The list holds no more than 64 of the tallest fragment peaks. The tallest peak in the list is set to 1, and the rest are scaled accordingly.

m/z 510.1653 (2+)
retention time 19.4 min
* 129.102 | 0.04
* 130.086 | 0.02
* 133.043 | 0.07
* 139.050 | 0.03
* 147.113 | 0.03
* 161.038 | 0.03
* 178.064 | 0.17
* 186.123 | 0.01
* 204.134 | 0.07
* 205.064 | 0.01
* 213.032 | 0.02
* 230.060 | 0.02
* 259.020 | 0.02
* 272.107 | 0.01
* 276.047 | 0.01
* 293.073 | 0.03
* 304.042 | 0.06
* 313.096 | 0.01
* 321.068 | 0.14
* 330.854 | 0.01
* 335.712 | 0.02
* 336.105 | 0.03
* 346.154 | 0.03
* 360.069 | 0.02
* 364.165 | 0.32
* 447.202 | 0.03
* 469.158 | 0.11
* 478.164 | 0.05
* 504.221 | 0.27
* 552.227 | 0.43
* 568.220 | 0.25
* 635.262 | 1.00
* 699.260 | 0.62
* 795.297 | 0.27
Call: C[Carbamidomethyl]C[Carbamidomethyl]MGM[Oxidation]C[Carbamidomethyl]GK (likely, 70%); C[Carbamidomethyl]C[Carbamidomethyl]M[Oxidation]GMC[Carbamidomethyl]GK (long shot, 25%)
The fragments leave the site open.
Protein's organism: Homo sapiens; Precursor neutral mass: 1018.316 Da
Annotation, assuming the first: y(1)+ at 147.113, y(2)+ at 204.134, y(3)+ at 364.165, y(5)+ at 568.220, y(6)+ at 699.260, b(2)+ at 321.068, y(1)-H2O+ at 129.102, y(1)-NH3+ at 130.086, y(2)-H2O+ at 186.123, y(3)-H2O+ at 346.154, y(4)-CH4SO+ at 447.202, y(5)-CH4SO+ at 504.221, y(6)-CH4SO+ at 635.262, y(7)-CH4SO+ at 795.297, a(1)+ at 133.043, a(2)+ at 293.073, precursor-CH4SO++ at 478.164, internal-MGM[Oxidation] at 336.105

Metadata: Species of origin: Homo sapiens. The sample: clinical group: ovarian cancer metastasis; extract: ECM enrichment, urea solubilization, trypsin digest. Digest: trypsin. Tandem mass spectra were obtained on Q Exactive.